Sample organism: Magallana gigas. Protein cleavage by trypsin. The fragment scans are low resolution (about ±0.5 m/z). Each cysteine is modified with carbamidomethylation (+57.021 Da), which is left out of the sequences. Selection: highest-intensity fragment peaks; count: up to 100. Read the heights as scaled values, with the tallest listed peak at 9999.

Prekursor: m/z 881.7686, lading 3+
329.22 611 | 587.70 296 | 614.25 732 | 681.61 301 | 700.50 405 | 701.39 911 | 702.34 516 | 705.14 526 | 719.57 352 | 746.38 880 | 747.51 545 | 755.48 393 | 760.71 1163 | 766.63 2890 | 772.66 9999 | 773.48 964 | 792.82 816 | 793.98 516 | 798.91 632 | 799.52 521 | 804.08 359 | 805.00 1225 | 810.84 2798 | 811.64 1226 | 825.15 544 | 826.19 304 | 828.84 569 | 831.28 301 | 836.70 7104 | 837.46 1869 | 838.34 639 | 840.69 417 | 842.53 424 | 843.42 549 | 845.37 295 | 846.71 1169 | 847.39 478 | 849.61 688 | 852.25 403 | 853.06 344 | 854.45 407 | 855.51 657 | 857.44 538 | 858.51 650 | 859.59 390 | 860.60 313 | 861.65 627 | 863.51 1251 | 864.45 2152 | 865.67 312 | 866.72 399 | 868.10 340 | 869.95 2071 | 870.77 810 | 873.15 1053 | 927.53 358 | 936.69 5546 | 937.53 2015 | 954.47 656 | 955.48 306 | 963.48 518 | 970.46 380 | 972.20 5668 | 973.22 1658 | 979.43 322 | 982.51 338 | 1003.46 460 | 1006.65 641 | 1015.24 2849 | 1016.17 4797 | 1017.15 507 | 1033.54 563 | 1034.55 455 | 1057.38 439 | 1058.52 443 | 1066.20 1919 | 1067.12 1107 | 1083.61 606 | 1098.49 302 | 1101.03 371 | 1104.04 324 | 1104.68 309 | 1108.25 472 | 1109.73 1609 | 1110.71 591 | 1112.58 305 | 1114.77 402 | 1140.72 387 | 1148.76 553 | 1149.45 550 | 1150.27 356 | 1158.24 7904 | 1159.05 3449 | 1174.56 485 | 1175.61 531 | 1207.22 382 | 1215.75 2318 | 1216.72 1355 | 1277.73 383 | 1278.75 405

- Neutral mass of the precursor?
  A neutral mass of 2642.284 Da follows from (m/z − 1.00728) × 3.

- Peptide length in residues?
  25 residues long.

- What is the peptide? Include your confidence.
  VNDPSTSATVPVDDVITADGWEAKR
P(correct): 99%
Runners-up: none in contention

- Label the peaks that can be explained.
  y6 at 746.38 | y9 at 1033.54 | y15^2 at 836.70 | y17^2 at 936.69 | y18^2 at 972.20 | y20^2 at 1066.20 | y21^2 at 1109.73 | y22^2 at 1158.24 | y22^3 at 772.66 | y23^2 at 1215.75 | y23^3 at 810.84 | b3 at 329.22 | b6 at 614.25 | b7 at 701.39 | b9 at 873.15 | b10-18 at 954.47 | b7 M+1 at 702.34 | y6 M+1 at 747.51 | y9 M+1 at 1034.55

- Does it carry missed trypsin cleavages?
  1, located after K24.